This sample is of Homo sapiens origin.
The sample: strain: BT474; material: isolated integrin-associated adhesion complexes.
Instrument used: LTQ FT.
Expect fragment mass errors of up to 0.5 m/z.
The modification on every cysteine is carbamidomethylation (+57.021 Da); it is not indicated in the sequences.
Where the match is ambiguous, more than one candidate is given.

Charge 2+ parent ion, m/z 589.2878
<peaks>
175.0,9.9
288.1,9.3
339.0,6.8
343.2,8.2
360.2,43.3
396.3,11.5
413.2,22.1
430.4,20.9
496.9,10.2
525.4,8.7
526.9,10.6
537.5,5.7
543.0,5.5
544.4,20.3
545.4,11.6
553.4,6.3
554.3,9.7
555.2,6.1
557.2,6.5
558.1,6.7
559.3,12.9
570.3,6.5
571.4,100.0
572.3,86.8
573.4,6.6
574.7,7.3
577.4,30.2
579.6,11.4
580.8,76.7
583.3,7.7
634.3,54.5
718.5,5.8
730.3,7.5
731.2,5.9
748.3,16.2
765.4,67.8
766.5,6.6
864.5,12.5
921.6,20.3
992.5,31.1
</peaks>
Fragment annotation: 430.4 = y4, 577.4 = y5, 634.3 = y6, 765.4 = y7, 864.5 = y8, 921.6 = y9, 992.5 = y10, 496.9 = y10++, 413.2 = b5, 544.4 = b6, 748.3 = b8, 559.3 = y5-H2O, 396.3 = b5-NH3, 583.3 = b7-H2O, 730.3 = b8-H2O, 580.8 = parent-H2O++, 766.5 = y7 isotope
Interpretation: GQAGVMGFP(ox)GPK(ox)
Confidence in the match: 50%
Other contenders: GQAGVMGFPGP(ox)K(ox), 50%
Protein match: Collagen alpha-1(I) chain (COL1A1, P02452)
Location: 575-586
Precursor neutral mass: 1176.561 Da